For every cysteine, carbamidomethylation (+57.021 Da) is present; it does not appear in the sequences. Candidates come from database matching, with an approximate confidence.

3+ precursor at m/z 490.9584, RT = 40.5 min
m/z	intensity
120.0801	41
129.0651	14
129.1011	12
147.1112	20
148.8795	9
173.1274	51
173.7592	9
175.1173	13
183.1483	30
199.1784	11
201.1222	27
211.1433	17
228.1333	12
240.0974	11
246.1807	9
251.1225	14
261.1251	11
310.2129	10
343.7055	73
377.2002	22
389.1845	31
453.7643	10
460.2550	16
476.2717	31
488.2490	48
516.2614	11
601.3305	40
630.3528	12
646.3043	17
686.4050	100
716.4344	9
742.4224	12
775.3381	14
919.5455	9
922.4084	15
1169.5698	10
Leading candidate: LM[+15.9949]QVILAPIVTEK (very high)
Elemental formula: C67H119N15O19S
Theoretical neutral mass: 1469.8527 Da
Precursor mass error: +0.4 ppm
Matched intensity: 69%
Bond coverage: 8 of 12
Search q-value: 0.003
Peak annotations: y6 (686.4050), y6^2 (343.7055), internal VT-CO (173.1274), b4 (488.2490), b5 (601.3305), y4 (476.2717), b3 (389.1845), internal PI-CO (183.1483), internal VT (201.1222), y3 (377.2002), y1 (147.1112), internal PI (211.1433), a4 (460.2550), internal QV (228.1333), y1-H2O (129.1011), b2 (261.1251), internal PIV (310.2129)

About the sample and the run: Digestion was done with trypsin. The mass spectrometer used was Orbitrap Exploris 480, with HCD as the fragmentation method.